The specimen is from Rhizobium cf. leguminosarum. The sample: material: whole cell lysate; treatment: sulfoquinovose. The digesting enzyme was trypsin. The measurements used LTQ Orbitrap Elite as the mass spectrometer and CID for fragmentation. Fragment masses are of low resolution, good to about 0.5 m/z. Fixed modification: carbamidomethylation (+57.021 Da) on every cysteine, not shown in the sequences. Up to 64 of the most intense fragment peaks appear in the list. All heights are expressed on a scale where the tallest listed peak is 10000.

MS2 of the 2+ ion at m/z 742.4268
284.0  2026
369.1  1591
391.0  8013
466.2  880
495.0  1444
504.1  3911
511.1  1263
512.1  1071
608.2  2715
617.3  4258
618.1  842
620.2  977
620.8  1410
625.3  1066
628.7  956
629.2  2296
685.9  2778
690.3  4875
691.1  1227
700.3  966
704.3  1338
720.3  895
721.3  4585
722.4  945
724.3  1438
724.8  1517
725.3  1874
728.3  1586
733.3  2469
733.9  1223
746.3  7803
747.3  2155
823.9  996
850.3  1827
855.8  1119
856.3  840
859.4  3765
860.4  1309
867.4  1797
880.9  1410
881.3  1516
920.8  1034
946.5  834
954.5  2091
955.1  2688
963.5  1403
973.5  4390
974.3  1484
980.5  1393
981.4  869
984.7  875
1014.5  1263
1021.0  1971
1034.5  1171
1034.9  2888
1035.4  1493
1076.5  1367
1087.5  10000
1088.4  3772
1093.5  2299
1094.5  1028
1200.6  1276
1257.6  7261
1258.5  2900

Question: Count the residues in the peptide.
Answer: 13 residues long.

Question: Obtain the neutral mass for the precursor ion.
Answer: From (m/z − 1.00728) × 2 we get 1482.839 Da.

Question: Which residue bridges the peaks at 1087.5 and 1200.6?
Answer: A difference of 113.1 is observed; it matches leucine or isoleucine (L/I), residue mass 113.1.

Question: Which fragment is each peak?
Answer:
284.0: b3
369.1: a4
391.0: y3
504.1: y4
511.1: b5
608.2: b6-NH3
617.3: y5
618.1: y5 isotope
625.3: b6
629.2: y11++
685.9: y12++
720.3: b7-H2O
721.3: b7-NH3
722.4: b7-NH3 isotope
728.3: y6-H2O
733.3: precursor-H2O++
746.3: y6
747.3: y6 isotope
850.3: b8-NH3
859.4: y7
860.4: y7 isotope
867.4: b8
963.5: b9-NH3
973.5: y8
974.3: y8 isotope
980.5: b9
981.4: b9 isotope
1076.5: b10-NH3
1087.5: y9
1088.4: y9 isotope
1093.5: b10
1094.5: b10 isotope
1200.6: y10
1257.6: y11
1258.5: y11 isotope

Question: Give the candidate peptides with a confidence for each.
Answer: LLGLNNIELITDR
Confidence: very high, 99%
Not ruled out: none found